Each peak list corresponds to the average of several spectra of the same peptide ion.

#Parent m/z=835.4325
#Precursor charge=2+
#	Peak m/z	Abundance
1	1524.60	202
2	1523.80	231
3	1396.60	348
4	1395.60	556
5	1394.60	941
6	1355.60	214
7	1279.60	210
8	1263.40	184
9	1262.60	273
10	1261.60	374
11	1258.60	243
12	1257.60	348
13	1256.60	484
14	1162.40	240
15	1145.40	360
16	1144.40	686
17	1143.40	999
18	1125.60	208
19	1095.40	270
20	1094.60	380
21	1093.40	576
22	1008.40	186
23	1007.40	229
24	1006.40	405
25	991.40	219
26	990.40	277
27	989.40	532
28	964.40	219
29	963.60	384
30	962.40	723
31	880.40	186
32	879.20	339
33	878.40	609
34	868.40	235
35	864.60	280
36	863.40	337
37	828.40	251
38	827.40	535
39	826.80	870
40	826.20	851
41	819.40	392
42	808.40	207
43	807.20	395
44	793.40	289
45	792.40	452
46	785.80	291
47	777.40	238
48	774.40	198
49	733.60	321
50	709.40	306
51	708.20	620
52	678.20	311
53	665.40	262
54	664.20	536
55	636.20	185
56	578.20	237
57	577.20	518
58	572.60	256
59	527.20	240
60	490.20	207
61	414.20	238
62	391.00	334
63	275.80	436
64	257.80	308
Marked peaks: 275.80 = y_2 +EK; 391.00 = y_3 +D; 490.20 = y_4 +V; 577.20 = y_5 +S; 708.20 = y_6 +M; 807.20 = y_7 +V; 878.40 = y_8 +A; 1006.40 = y_9 +Q; 1143.40 = y_10 +H; 572.60 = y_10++; 1256.60 = y_11 +L; 1355.60 = y_12 +V; 678.20 = y_12++; 785.80 = y_14++ +SQ; 414.20 = b_4; 527.20 = b_5 +L; 664.20 = b_6 +H; 792.40 = b_7 +Q; 863.40 = b_8 +A; 962.40 = b_9 +V; 1093.40 = b_10 +M; 1279.60 = b_12 +SV; 1394.60 = b_13 +D; 1523.80 = b_14 +E; 774.40 = b_7-H2O; 1162.40 = b_11-H2O; 1261.60 = b_12-H2O; 636.20 = a_6; 826.20 = parent-H2O++; 578.20 = y_5 isotope; 793.40 = b_7 isotope; 963.60 = b_9 isotope; 1007.40 = y_9 isotope; 1094.60 = b_10 isotope; 1144.40 = y_10 isotope; 1257.60 = y_11 isotope; 1395.60 = b_13 isotope
Proposed peptide: VSQVLHQAVMSVDEK (near certain, 99%)
Modifications: none; Monoisotopic mass: 1668.8505 Da; Matched intensity: 65%; Backbone bonds with an ion: 13 of 14; Residues the ladder does not order: S2-Q3

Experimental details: Organism(s): Danio rerio. The experiment used CID for fragmentation. Expect fragment mass errors of up to 0.5 m/z.